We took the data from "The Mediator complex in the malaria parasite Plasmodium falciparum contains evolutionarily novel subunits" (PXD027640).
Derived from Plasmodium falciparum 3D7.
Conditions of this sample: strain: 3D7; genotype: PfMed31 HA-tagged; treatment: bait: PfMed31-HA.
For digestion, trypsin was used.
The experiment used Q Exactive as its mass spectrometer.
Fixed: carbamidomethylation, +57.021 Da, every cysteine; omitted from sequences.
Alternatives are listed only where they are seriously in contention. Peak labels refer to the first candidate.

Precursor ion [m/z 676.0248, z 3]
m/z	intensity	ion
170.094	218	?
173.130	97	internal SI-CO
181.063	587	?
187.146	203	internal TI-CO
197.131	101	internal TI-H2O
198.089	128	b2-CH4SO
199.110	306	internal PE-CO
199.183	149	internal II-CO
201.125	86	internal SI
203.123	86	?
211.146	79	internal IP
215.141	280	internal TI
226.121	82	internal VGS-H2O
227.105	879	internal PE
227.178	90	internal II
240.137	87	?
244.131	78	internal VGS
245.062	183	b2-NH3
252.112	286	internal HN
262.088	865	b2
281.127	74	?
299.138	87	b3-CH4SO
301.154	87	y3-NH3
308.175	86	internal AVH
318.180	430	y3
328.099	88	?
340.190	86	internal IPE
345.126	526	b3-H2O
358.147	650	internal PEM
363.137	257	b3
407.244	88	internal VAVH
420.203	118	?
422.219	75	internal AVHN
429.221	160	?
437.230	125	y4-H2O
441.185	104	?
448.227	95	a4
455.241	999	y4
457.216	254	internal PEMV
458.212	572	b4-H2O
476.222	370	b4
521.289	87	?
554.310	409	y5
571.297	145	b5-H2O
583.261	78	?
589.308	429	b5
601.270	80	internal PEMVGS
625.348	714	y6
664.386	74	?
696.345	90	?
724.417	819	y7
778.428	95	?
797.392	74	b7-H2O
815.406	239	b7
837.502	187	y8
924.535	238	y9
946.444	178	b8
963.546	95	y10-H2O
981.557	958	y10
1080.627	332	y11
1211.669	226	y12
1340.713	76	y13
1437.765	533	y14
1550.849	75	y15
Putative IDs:
1. NM[Oxidation]TIIPEMVGSIVAVHNGK, good
Modifications: oxidation on M2; Molecular formula: C87H148N24O27S2; Calculated monoisotopic mass: 2025.0387 Da; Mass error: +6.8 ppm; Matched intensity: 88%; Bonds covered: 15 of 18; Organism: Plasmodium falciparum; Stretches of unproven order: N1-M2, N17-K19